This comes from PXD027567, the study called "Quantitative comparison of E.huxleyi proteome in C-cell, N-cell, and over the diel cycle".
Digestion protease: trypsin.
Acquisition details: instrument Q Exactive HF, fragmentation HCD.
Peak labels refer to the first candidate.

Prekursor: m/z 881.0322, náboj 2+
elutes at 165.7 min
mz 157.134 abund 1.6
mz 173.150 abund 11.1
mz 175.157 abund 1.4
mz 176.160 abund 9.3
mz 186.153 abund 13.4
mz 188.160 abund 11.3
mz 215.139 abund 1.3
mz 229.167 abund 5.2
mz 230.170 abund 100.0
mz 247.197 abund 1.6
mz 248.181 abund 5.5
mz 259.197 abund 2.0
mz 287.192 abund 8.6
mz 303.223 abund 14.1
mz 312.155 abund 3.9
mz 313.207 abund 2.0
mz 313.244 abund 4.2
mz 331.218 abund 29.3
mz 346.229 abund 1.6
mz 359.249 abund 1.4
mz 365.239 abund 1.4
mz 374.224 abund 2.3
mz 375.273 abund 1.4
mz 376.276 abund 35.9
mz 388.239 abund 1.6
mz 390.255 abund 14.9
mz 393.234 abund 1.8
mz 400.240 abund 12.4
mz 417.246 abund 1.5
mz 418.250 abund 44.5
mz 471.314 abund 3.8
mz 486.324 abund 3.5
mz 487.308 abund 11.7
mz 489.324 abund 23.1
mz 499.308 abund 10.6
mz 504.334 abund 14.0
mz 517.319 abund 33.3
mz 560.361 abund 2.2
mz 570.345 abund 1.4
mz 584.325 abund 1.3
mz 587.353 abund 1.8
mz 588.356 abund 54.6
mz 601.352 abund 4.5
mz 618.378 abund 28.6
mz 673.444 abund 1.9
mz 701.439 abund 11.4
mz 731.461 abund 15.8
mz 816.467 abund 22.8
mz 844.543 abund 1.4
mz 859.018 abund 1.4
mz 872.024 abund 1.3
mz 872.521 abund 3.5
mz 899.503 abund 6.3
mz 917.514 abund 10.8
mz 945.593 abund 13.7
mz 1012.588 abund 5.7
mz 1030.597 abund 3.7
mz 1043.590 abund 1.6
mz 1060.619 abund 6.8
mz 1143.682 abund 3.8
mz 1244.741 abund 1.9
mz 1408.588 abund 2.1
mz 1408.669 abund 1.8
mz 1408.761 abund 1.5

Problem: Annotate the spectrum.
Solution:
m/z 215.139: int. TI
m/z 230.170: whole tag
m/z 303.223: a1
m/z 331.218: b1
m/z 359.249: y1-NH3
m/z 376.276: y1
m/z 390.255: a2
m/z 400.240: b2-H2O
m/z 418.250: b2
m/z 486.324: y2-H2O
m/z 487.308: y2-NH3
m/z 489.324: a3
m/z 499.308: b3-H2O
m/z 504.334: y2
m/z 517.319: b3
m/z 560.361: a4
m/z 570.345: b4-H2O
m/z 587.353: y8++
m/z 588.356: b4
m/z 601.352: y3-NH3
m/z 618.378: y3
m/z 673.444: a5
m/z 701.439: b5
m/z 731.461: y4
m/z 816.467: b6
m/z 844.543: y5
m/z 872.024: p-H2O++
m/z 872.521: p-NH3++
m/z 899.503: b7-H2O
m/z 917.514: b7
m/z 945.593: y6
m/z 1012.588: b8-H2O
m/z 1030.597: b8
m/z 1043.590: y7-NH3
m/z 1060.619: y7
m/z 1143.682: b9
m/z 1244.741: y9

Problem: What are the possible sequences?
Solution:
1. [TMT6plex]-TSVAIDTIINQK[TMT6plex] [0.99]

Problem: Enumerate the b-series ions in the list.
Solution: b1, b2, b3, b4, b5, b6, b7, b8 and b9.

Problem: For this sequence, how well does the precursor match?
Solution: We calculate m/z 881.0297, so the error is +2.8 ppm.